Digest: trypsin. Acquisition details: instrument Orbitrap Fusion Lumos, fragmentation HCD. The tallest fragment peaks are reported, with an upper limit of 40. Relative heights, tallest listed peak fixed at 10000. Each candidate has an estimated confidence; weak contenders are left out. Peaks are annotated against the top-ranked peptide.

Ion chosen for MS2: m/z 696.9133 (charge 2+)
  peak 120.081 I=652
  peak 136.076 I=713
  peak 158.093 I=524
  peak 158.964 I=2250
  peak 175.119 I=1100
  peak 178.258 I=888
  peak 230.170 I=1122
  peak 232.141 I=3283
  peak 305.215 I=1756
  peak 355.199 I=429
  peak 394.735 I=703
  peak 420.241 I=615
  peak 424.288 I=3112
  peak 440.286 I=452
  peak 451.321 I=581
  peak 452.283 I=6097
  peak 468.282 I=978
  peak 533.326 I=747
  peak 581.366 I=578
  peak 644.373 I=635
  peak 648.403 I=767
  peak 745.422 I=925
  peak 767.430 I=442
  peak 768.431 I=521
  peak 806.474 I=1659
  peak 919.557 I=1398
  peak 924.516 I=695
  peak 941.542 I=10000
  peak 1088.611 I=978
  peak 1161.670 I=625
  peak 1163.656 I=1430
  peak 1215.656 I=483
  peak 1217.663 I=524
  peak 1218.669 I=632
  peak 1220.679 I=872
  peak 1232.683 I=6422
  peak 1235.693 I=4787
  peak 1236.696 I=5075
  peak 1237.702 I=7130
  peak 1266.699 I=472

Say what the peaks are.
y1+ = 175.119, y2+ = 232.141, y6+ = 644.373, y7+ = 745.422, y9+ = 941.542, b1+ = 452.283, b3+ = 648.403, b5+ = 806.474, b6+ = 919.557, y1-NH3+ = 158.093, y9-NH3+ = 924.516, a1+ = 424.288, PVTG internal = 355.199, PVTGL internal = 468.282, PVTGLI internal = 581.366, imm(F) = 120.081, whole tag = 305.215

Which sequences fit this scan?
(+304.21)-FPVTGLIEGR
Reliability: secure, 99%
Not ruled out: nothing close